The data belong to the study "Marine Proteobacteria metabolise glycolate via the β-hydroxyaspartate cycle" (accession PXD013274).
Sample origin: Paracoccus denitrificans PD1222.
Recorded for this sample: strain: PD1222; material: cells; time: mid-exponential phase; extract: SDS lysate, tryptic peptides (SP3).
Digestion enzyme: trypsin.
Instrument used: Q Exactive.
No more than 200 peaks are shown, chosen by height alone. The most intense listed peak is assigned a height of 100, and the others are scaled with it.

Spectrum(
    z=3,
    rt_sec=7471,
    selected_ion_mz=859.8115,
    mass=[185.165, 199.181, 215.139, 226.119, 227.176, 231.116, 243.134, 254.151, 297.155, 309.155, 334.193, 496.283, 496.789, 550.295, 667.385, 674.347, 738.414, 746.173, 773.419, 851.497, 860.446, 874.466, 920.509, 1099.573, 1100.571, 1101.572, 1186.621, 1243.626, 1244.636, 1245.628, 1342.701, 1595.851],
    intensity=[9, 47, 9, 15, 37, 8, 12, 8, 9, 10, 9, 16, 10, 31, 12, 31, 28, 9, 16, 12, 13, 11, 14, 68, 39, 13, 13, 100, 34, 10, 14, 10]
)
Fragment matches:
674.347: y6+
773.419: y7+
874.466: y8+
1099.573: y10+
550.295: y10++
1186.621: y11+
1243.626: y12+
1342.701: y13+
227.176: b2+
1595.851: y16-H2O+
199.181: a2+
215.139: EL-CO internal
226.119: PQ internal
243.134: EL internal
1100.571: y10+ iso1
1101.572: y10+ iso2
1244.636: y12+ iso1
Possible sequences:
- ILPTVNAALAISAVGSPQTVAAELDR: 90%
Elemental formula: C113H193N31O37; Cleavages seen: 8 of 25; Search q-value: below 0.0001; Protein: Luciferase-like monooxygenase (Pden_0403, A1AZ23); Position in protein: 266-291; Species: Paracoccus denitrificans; Measured neutral mass: 2576.413 Da; Stretches of unproven order: P3-A13, P17-Q18, A21-R26